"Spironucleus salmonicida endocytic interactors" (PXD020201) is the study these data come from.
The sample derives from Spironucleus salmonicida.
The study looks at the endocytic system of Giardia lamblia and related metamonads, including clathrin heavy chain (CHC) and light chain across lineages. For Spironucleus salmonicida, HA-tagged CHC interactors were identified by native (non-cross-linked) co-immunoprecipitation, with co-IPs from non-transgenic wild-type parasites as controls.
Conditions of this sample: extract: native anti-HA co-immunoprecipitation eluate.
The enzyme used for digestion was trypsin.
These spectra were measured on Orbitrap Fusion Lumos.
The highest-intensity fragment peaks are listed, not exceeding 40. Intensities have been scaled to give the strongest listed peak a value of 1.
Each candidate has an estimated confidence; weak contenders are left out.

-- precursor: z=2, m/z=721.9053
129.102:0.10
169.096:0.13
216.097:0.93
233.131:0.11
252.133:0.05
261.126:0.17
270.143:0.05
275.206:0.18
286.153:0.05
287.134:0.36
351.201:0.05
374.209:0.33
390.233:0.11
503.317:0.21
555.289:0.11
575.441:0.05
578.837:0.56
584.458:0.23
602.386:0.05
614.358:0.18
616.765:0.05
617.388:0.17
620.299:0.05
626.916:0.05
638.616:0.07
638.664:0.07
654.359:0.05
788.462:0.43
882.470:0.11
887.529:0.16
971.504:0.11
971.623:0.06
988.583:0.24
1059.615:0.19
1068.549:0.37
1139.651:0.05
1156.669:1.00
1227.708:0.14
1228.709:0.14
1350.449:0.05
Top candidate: TNAPATVWVLDKK - almost certain
Mods: none
Theoretical neutral mass: 1441.7929 Da
Protein: Kinase, SCY1 (SS50377_17229, V6LEZ7)
Measured neutral mass: 1441.796 Da
Order taken from the database: T1-N2
Annotated peaks:
129.102:0.10 "y1-H2O"
169.096:0.13 "internal-AP"
216.097:0.93 "b2"
233.131:0.11 "unknown"
252.133:0.05 "internal-PAT-H2O"
261.126:0.17 "unknown"
270.143:0.05 "internal-PAT"
275.206:0.18 "y2"
286.153:0.05 "internal-VW"
287.134:0.36 "b3"
351.201:0.05 "unknown"
374.209:0.33 "unknown"
390.233:0.11 "y3"
503.317:0.21 "y4"
555.289:0.11 "internal-PATVW"
575.441:0.05 "unknown"
578.837:0.56 "y10++"
584.458:0.23 "unknown"
602.386:0.05 "y5"
614.358:0.18 "y11++"
616.765:0.05 "unknown"
617.388:0.17 "unknown"
620.299:0.05 "unknown"
626.916:0.05 "unknown"
638.616:0.07 "unknown"
638.664:0.07 "unknown"
654.359:0.05 "internal-PATVWV"
788.462:0.43 "y6"
882.470:0.11 "unknown"
887.529:0.16 "y7"
971.504:0.11 "unknown"
971.623:0.06 "unknown"
988.583:0.24 "y8"
1059.615:0.19 "y9"
1068.549:0.37 "unknown"
1139.651:0.05 "y10-NH3"
1156.669:1.00 "y10"
1227.708:0.14 "y11"
1228.709:0.14 "y11 13C"
1350.449:0.05 "unknown"